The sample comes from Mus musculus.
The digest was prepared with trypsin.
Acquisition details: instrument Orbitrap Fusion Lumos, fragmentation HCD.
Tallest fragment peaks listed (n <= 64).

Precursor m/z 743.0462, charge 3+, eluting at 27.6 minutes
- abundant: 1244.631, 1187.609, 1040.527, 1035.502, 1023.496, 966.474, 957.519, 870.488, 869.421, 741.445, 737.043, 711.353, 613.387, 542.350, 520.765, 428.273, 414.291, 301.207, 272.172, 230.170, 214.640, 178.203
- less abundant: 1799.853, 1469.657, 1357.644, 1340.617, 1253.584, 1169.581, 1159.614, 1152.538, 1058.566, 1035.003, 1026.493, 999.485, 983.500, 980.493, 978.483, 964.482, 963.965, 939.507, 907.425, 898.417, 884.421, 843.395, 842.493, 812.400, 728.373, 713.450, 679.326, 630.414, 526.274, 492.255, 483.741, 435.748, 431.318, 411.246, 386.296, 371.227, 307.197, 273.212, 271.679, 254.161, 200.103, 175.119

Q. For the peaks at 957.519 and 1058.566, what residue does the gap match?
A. Spacing 101.047 -> threonine (T), residue mass 101.048.

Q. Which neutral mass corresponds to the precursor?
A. The value is 2226.117 Da, the product of (m/z − 1.00728) and 3.

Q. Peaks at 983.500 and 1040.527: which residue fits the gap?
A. Between the peaks lies a gap of 57.027, matching glycine (G), for which the residue mass is 57.021.

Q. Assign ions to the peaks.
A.
y1 +R	175.119
y2 +P	272.172
y3 +R	428.273
y3^2	214.640
y6 +GQD	728.373
y9 +PGT	983.500
y9^2	492.255
y10 +G	1040.527
y10^2	520.765
y13 +STE	1357.644
y13^2	679.326
y16^2 +AQE	843.395
y17^2 +Q	907.425
y18^2 +L	963.965
b1 +(tmt)-A	301.207
b2 +L	414.291
b3 +Q	542.350
b4 +A	613.387
b5 +Q	741.445
b6 +E	870.488
b7 +S	957.519
b8 +T	1058.566
b9 +E	1187.609
b10 +G	1244.631
b16	1799.853
b17^2 +R	978.483
y2-H2O	254.161
y3-NH3	411.246
y4-NH3	526.274
y6-NH3	711.353
y7-NH3	812.400
y8-NH3	869.421
y9-NH3	966.474
y9-NH3^2	483.741
y10-NH3	1023.496
y11-NH3	1152.538
y12-NH3	1253.584
y13-NH3	1340.617
y14-NH3	1469.657
y17-H2O^2	898.417
b7-H2O	939.507
a1	273.212
a2	386.296
a5	713.450
a6	842.493
a9	1159.614
prec-H2O^3	737.043
QA internal	200.103
intact tag	230.170

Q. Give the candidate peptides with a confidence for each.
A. (tmt)-ALQAQESTEGPGTGQDRPR
Certainty: 0.99
Alternative assignments: -

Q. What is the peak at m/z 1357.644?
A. m/z 1357.644 is labelled y13, which refers to the last 13 residues (STEGPGTGQDRPR), charge 1+.

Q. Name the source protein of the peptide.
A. Sterol 26-hydroxylase, mitochondrial (Cyp27a1, Q9DBG1), residues 37 to 55.

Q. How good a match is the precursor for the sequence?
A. Referenced to the computed m/z of 743.0470, the error is -1.1 ppm.

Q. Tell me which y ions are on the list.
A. y1, y2, y3, y6, y9, y10, y13, y16, y17 and y18.